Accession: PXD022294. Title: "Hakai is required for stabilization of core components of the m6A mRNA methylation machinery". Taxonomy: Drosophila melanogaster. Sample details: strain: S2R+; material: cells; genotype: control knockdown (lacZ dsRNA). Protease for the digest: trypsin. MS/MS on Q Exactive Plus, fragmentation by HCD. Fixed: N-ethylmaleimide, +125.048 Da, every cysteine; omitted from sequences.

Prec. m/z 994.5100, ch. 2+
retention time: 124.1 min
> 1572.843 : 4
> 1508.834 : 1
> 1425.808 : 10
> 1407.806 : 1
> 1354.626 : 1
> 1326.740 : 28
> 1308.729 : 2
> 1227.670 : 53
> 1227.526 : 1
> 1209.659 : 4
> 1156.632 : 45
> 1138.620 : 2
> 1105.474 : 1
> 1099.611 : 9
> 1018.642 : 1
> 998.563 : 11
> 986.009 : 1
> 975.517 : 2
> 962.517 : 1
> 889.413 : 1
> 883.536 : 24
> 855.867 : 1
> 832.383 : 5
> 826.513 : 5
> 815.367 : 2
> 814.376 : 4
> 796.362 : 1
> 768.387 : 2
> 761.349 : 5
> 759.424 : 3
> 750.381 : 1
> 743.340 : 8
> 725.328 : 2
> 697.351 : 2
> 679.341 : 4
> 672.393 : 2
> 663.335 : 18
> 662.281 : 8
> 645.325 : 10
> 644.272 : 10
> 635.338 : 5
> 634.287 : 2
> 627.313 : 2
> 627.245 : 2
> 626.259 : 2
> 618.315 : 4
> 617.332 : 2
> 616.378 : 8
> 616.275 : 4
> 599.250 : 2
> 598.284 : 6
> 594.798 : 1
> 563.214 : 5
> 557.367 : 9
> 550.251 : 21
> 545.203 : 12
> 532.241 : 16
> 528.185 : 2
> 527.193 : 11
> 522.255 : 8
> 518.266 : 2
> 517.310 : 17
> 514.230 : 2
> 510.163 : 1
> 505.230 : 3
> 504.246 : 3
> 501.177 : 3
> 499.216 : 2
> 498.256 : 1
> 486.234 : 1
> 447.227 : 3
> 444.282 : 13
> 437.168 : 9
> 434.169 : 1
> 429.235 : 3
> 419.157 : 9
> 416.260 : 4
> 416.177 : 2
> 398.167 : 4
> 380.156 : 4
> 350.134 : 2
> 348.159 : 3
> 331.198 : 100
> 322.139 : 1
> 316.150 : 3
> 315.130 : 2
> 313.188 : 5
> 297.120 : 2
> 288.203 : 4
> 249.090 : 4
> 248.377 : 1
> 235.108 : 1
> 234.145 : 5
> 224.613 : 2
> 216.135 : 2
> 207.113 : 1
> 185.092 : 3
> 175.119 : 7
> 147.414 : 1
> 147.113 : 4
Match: EGQTM[+15.9949]VVAGTDGPIVTQIR, firm
Calculated monoisotopic mass: 1987.0044 Da
Intensity explained: 51%
Backbone bonds with an ion: 15 of 18
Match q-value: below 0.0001
Measured neutral mass: 1987.005 Da
Order not shown by the fragments: E1-Q3, P13-I14
Peak annotations:
1227.670 y12
1156.632 y11
1326.740 y13
883.536 y8
517.310 y4
545.203 b5-H2O
998.563 y9
644.272 b6-H2O
1425.808 y14
1099.611 y10
662.281 b6
743.340 b7-H2O
616.378 y5
175.119 y1
598.284 b6-CH4SO
832.383 b8
761.349 b7
563.214 b5
826.513 y7
416.260 y3
288.203 y2
1572.843 y15
249.090 internal TM[+15.9949]
814.376 b8-H2O
398.167 b4-H2O
1209.659 y12-H2O
348.159 internal TM[+15.9949]V
447.227 internal TM[+15.9949]VV
634.287 a6
697.351 b7-CH4SO
297.120 b3-H2O
1138.620 y11-H2O
499.216 b5-CH4SO
1308.729 y13-H2O
768.387 b8-CH4SO
416.177 b4
815.367 b8-NH3
315.130 b3
1508.834 y15-CH4SO
962.517 prec-CH4SO^2
434.169 internal GQTM[+15.9949]
889.413 b9
1105.474 b11
1407.806 y14-H2O
1354.626 b14-H2O